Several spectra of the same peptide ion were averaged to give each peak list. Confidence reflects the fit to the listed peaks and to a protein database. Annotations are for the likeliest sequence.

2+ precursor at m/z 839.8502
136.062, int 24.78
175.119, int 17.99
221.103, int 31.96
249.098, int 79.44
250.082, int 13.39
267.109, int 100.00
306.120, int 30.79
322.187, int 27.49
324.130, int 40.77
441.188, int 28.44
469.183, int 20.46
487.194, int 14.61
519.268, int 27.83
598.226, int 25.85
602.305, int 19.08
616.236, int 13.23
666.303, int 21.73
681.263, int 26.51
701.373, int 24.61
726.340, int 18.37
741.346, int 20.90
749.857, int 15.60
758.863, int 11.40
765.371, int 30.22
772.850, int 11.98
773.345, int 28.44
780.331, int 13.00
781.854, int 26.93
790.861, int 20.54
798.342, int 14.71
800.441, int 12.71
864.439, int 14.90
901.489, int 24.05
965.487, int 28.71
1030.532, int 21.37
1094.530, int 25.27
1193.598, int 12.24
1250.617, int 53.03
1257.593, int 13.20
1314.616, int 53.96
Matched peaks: {"175.119": "y1", "322.187": "y2", "267.109": "b2", "324.130": "b3", "487.194": "b4", "616.236": "b5", "519.268": "y5-H3PO4", "666.303": "y6-H3PO4", "765.371": "y7-H3PO4", "864.439": "y8-H3PO4", "965.487": "y9-H3PO4", "1094.530": "y10-H3PO4", "1257.593": "y11-H3PO4", "1314.616": "y12-H3PO4", "726.340": "y13-H3PO4^2+", "249.098": "b2-H2O", "306.120": "b3-H2O", "469.183": "b4-H2O", "598.226": "b5-H2O", "798.342": "b7-H2O", "790.861": "prec-H3PO4^2+"}
Candidate sequences:
* EHGYETVVM[Oxidation]GAS[Phospho]FR	99%
PTMs: oxidation on M9 and phosphorylation on S12; Monoisotopic mass: 1677.6858 Da; Protein match: Transaldolase B (talB, P0A870); Protein's organism: Escherichia coli; Stretches of unproven order: E1-H2, T6-S12

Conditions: Sample origin: Escherichia coli. Precursor fragmentation: HCD.